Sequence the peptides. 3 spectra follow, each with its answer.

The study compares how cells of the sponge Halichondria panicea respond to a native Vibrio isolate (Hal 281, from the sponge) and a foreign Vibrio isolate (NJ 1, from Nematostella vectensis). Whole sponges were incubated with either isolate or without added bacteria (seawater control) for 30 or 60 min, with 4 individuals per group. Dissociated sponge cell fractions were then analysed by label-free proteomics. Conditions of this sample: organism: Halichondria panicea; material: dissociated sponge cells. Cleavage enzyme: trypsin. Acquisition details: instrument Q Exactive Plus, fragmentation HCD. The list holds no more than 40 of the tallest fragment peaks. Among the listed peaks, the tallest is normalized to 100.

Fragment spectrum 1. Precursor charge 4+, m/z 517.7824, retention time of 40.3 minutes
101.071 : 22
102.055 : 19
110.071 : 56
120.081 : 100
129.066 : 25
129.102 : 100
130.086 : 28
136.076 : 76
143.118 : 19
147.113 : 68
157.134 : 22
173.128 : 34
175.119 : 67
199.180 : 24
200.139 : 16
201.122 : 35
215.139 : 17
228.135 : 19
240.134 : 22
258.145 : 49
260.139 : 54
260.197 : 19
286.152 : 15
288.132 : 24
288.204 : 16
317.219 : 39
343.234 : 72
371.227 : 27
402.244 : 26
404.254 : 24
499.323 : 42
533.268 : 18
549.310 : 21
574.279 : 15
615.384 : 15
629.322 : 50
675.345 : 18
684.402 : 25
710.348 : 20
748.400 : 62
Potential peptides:
1) TGVLEESRM(ox)KLDYVLGLK isolated at M+1 (confidence 0.85)
Explained peaks:
- immonium E, 102.055
- y1-H2O, 129.102
- y1-NH3, 130.086
- immonium Y, 136.076
- y1, 147.113
- b3-H2O, 240.134
- b3, 258.145
- y2, 260.197
- y3, 317.219
- a4, 343.234
- b4, 371.227

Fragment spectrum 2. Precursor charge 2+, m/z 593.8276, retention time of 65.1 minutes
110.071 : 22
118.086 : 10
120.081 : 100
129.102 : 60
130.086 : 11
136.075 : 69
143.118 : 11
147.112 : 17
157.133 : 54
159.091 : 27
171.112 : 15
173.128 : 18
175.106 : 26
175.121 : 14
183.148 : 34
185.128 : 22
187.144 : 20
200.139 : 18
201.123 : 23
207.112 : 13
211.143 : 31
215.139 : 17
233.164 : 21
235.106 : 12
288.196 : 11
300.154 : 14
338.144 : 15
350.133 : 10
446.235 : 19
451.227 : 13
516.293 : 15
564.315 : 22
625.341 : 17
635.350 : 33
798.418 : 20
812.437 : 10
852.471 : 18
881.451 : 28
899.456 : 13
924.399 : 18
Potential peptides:
1) EHALLAYTLGV (confidence 0.98)
Explained peaks:
- immonium H, 110.071
- y1, 118.086
- immonium Y, 136.075
- y2, 175.106
- y3, 288.196
- b3, 338.144
- b4, 451.227
- b5, 564.315
- b6, 635.350
- b7, 798.418
- b8-H2O, 881.451
- b8, 899.456

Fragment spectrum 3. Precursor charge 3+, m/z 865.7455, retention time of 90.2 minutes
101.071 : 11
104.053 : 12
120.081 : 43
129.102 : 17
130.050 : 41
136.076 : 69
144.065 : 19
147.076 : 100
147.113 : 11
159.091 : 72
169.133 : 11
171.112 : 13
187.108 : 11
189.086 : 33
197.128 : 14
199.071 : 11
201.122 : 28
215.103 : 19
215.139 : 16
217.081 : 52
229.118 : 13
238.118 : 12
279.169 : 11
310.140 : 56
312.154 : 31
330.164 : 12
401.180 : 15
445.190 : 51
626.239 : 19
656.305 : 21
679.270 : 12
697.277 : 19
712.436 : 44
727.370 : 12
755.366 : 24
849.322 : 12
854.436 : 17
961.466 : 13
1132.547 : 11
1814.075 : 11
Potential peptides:
1) VDWPSAVVEGGSSGSGLLTVAGDGSYQ (confidence 0.90)
Explained peaks:
- immonium Q, 101.071
- y1-NH3, 130.050
- immonium Y, 136.076
- y1, 147.076
- immonium W, 159.091
- int. AV, 171.112
- a2, 187.108
- int. LT-H2O, 197.128
- int. TV, 201.122
- b2, 215.103
- int. LT, 215.139
- int. VE, 229.118
- y2, 310.140
- b3, 401.180
- y6, 626.239
- b6, 656.305
- y7-H2O, 679.270
- y7, 697.277
- a7, 727.370
- b7, 755.366
- b8, 854.436